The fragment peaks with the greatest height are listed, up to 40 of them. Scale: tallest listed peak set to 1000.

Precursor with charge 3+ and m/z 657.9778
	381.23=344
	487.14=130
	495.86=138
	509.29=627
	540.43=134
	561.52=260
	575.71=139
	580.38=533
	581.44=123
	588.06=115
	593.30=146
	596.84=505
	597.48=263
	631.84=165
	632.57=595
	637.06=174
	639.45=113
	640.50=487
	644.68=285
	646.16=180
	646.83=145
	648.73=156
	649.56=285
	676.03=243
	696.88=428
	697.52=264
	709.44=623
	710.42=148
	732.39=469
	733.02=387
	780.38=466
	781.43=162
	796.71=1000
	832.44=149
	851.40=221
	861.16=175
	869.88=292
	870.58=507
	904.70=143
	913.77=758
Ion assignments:
| m/z | ion |
|---|---|
| 381.23 | y3 |
| 509.29 | y4 |
| 580.38 | y5 |
| 709.44 | y6 |
| 780.38 | y7 |
| 851.40 | y8 |
| 832.44 | b7 |
| 495.86 | b9 2+ |
| 561.52 | b10 2+ |
| 596.84 | b11 2+ |
| 632.57 | b12 2+ |
| 696.88 | b13 2+ |
| 732.39 | b14 2+ |
| 796.71 | b15 2+ |
| 869.88 | b16 2+ |
| 913.77 | b17 2+ |
| 588.06 | b11-H2O 2+ |
| 861.16 | b16-H2O 2+ |
| 581.44 | y5 M+1 |
| 710.42 | y6 M+1 |
| 781.43 | y7 M+1 |
Sequence: M(+15.99)NKSELISAMAAEAQM(+15.99)SK
Reliability: high, 95%
Alternatives: none close
Elemental formula: C79H138N22O30S3 | Calculated monoisotopic mass: 1970.9111 Da | Protein match: DNA-binding protein HU-beta (hupB, A0A0P0EZV0) | Protein positions: 1-18 | Order not shown by the fragments: M1-I7, S8-A9

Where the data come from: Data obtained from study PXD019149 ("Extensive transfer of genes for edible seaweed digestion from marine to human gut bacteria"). The sample material stems from Bacteroides thetaiotaomicron. Sample details: strain: 3731. Enzymatic digestion was performed using trypsin. How were the spectra acquired? On LTQ Orbitrap Classic, using CID. The fragment scans are low resolution (about ±0.5 m/z).